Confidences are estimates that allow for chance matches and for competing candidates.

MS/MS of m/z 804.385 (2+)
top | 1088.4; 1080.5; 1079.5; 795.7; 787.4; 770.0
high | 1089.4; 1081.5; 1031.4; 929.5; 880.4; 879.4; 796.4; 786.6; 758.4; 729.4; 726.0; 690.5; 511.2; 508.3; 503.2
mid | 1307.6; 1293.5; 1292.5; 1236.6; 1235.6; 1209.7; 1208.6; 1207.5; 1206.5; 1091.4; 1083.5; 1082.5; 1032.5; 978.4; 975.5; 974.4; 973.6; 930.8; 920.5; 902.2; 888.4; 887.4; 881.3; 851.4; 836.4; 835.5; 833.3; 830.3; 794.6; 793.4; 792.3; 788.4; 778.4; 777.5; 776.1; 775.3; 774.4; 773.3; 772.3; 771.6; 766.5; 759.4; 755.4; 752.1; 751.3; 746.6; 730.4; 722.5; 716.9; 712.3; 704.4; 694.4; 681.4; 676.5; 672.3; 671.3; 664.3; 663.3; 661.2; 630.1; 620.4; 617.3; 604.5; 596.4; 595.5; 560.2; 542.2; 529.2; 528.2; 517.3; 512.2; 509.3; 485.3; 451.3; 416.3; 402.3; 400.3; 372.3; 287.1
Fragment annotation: 792.3 -> y7; 879.4 -> y8; 978.4 -> y9; 1307.6 -> y12; 630.1 -> b6; 729.4 -> b7; 287.1 -> y3-18; 775.3 -> y7-17; 712.3 -> b7-17; 1091.4 -> y10 or b10; 795.7 -> precursor-18(2+); 730.4 -> b7 13C; 793.4 -> y7 13C; 880.4 -> y8 13C
Sequences that fit:
1. SNVTDLVSQM[Oxidation]DPTGK | 90%
Formula: C65H110N18O27S
Theoretical neutral mass: 1606.7509 Da
Matched intensity: 16%
Backbone bonds with an ion: 4 of 14
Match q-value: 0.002
Stretches of unproven order: S1-V3, T4-L6, Q9-K15

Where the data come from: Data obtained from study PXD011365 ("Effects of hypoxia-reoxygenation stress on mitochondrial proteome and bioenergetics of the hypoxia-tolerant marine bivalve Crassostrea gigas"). The analysed material came from Magallana gigas. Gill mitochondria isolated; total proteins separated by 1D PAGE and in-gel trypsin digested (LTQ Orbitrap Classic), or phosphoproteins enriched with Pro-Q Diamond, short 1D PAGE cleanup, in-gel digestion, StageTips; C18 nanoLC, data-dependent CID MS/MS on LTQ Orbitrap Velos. Experimental condition: material: gill mitochondria; extract: phosphoprotein-enriched mitochondrial proteins. Digestion of the proteins employed trypsin. Fragment m/z values are accurate only to about 0.5.